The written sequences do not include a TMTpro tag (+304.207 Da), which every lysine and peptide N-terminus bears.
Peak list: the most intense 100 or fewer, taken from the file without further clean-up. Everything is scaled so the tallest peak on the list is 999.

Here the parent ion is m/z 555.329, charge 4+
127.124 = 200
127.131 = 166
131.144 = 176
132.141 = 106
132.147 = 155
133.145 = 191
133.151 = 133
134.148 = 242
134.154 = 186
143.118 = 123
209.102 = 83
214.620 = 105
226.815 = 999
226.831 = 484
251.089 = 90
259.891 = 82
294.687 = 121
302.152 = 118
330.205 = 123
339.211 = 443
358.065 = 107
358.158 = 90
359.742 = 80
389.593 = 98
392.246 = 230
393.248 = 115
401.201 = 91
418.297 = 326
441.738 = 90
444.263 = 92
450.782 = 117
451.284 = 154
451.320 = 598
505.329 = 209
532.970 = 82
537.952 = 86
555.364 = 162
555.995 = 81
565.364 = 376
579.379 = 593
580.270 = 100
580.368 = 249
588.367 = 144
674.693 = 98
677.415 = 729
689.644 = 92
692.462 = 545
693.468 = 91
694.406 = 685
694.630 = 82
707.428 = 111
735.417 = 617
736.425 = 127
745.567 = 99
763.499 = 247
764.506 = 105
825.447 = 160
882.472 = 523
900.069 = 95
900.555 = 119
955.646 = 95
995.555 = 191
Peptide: SITELVEEIHALGAK
Est. probability: 99%
Other candidates: none
Modifications: only the fixed ones | Backbone bonds with an ion: 8 of 14 | Protein: HTH cro/C1-type domain-containing protein (Bd0247, Q6MR52) | Protein positions: 202-216 | Observed mass: 2217.287 Da | Order not shown by the fragments: T3-E4, L5-I9, G13-A14
Annotation:
| m/z | ion |
|---|---|
| 127.12 | tag reporter |
| 127.13 | tag reporter |
| 131.14 | tag reporter |
| 132.14 | tag reporter |
| 132.15 | tag reporter |
| 133.15 | tag reporter |
| 133.15 | tag reporter |
| 134.15 | tag reporter |
| 134.15 | tag reporter |
| 358.16 | int. VEE |
| 392.25 | b1 |
| 393.25 | b1 M+1 |
| 450.78 | y6^2 |
| 451.32 | y1 |
| 505.33 | b2 |
| 579.38 | y3 |
| 588.37 | b3-H2O |
| 692.46 | y4 |
| 693.47 | y4 M+1 |
| 707.43 | a4 |
| 735.42 | b4 |
| 736.43 | b4 M+1 |
| 763.50 | y5 |
| 764.51 | y5 M+1 |
| 900.56 | y6 |

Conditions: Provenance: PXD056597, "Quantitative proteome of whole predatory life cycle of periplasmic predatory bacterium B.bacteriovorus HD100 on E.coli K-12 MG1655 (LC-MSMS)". The sample material stems from Bdellovibrio bacteriovorus HD100. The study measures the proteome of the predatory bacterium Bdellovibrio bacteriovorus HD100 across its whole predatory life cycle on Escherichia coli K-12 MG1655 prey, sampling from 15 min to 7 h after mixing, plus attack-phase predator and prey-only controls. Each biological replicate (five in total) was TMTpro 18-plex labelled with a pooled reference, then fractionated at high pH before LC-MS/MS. Enzymatic digestion was performed using trypsin. For these measurements the instrument was Orbitrap Fusion Lumos.